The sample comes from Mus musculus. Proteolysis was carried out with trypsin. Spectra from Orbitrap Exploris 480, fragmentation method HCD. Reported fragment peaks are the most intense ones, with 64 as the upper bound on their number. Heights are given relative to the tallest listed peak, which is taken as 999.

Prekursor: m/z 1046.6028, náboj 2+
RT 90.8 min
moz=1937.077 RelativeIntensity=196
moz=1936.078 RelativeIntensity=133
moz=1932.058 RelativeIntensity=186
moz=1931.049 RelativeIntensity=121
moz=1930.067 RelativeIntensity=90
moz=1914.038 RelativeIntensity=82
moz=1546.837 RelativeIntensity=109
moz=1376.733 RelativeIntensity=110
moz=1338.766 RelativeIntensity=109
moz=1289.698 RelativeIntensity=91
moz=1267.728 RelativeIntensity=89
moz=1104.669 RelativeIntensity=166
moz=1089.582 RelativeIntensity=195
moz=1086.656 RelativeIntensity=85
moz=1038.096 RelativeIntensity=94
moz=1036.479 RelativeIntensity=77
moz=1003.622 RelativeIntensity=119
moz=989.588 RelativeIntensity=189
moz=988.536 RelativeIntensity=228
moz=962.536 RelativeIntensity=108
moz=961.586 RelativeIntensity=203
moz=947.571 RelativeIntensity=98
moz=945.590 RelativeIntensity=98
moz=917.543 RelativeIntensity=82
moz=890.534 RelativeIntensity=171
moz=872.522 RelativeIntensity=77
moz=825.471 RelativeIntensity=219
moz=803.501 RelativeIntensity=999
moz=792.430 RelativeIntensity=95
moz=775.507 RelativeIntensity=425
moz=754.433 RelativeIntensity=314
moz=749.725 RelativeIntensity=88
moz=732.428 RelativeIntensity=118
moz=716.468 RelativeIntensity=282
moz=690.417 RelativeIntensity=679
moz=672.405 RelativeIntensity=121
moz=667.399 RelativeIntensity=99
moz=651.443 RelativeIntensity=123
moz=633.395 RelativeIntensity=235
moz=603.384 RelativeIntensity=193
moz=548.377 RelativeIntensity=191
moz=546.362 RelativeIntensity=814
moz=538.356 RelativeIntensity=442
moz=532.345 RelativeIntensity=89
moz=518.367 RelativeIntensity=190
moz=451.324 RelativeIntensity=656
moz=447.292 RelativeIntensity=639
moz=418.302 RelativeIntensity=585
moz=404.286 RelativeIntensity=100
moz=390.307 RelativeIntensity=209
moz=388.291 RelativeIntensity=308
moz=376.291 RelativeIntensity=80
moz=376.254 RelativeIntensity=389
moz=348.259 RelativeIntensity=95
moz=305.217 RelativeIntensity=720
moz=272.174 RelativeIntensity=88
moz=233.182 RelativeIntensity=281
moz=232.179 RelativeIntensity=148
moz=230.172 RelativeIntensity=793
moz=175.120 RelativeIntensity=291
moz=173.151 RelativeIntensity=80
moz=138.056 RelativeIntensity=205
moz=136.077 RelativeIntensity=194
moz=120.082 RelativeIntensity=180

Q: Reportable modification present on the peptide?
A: Yes, a TMTpro tag on the N-terminus and a TMTpro tag on K14.

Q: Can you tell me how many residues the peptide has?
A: It has 14 residues.

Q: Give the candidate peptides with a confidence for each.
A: [TMTpro]-LQGLSSLTYASESK[TMTpro] (confidence 0.99)

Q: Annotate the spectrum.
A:
136.077	immonium Y
305.217	tag ion
390.307	a1
418.302	b1
451.324	y1
518.367	a2
538.356	y2
546.362	b2
603.384	b3
667.399	y3
716.468	b4
754.433	y4
775.507	a5
803.501	b5
825.471	y5
872.522	b6-H2O
890.534	b6
988.536	y6
1003.622	b7
1038.096	precursor-NH3^2
1086.656	b8-H2O
1089.582	y7
1104.669	b8
1267.728	b9
1289.698	y9
1338.766	b10
1376.733	y10
1546.837	y12

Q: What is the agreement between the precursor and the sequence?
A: m/z calculated: 1046.5927. Resulting error: +9.6 ppm.

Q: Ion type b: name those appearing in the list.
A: b1, b2, b3, b4, b5, b6, b7, b8, b9 and b10.